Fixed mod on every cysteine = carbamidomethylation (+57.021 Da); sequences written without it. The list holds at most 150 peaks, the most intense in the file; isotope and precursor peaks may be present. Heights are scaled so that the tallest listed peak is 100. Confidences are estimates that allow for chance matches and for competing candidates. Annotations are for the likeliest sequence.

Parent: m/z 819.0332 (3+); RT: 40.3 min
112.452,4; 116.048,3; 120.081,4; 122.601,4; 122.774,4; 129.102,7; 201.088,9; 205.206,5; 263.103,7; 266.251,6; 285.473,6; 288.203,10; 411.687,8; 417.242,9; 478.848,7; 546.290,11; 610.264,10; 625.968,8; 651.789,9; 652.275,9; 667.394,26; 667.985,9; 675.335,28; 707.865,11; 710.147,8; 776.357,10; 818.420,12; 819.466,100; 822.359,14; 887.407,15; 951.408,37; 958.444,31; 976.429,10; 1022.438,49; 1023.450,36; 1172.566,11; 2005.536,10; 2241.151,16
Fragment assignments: 288.203: y2 +LR; 417.242: y3 +E; 546.290: y4 +E; 675.335: y5 +E; 822.359: y6 +M(ox); 411.687: y6^2; 951.408: y7 +E; 1022.438: y8 +A; 263.103: b2 +FD; 776.357: b6; 976.429: b8 +EA; 610.264: b10^2 +NE; 887.407: y7-CH4SO; 958.444: b8-H2O; 651.789: b11-H2O^2; 652.275: b11-NH3^2; 201.088: internal EA; 120.081: immonium F; 1023.450: y8 M+1
Best candidate: FDEKQQEANETLAEM(ox)EEELR
Assignment confidence: 0.99
Alternatives: n/a
Modified residues: oxidation on M15; Theoretical neutral mass: 2454.0857 Da; Cleavages seen: 11 of 19

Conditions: Sample source (organism): Homo sapiens. Spectra were acquired by HCD fragmentation.